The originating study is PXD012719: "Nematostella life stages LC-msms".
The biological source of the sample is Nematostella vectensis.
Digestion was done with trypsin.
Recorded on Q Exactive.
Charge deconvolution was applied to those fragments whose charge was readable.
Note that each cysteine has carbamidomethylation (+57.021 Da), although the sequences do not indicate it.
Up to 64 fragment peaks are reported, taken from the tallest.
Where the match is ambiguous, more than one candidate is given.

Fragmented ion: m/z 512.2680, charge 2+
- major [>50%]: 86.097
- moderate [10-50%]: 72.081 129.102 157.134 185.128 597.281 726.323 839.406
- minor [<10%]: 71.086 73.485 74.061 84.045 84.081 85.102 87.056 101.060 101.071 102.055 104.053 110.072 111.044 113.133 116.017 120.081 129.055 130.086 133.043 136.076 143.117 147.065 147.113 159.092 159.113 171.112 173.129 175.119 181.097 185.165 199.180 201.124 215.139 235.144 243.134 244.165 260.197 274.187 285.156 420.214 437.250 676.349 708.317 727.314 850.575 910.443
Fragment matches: y(1) +R = 175.119, y(2) +V = 274.187, y(3) +Y = 437.250, y(4) +C = 597.281, y(5) +E = 726.323, y(6) +I = 839.406, y(7) +A = 910.443, b(2) +LA = 185.128, y(5)-H2O = 708.317, a(2) = 157.134, IE-CO internal = 215.139, IE internal = 243.134, imm V = 72.081, imm E-H2O = 84.045, imm L/I = 86.097, imm E = 102.055, imm C(cam) = 133.043, imm Y = 136.076
Top hit: LAIECYVR (0.99)
Mods: only the fixed ones
Mass error: -0.4 ppm
Cleavages seen: 7 of 7
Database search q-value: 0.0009
From protein: N-alpha-acetyltransferase 15, NatA auxiliary subunit (NEMVEDRAFT_v1g107042, A7S752)
Residues: 558-565
Protein's organism: Nematostella vectensis
Order not shown by the fragments: none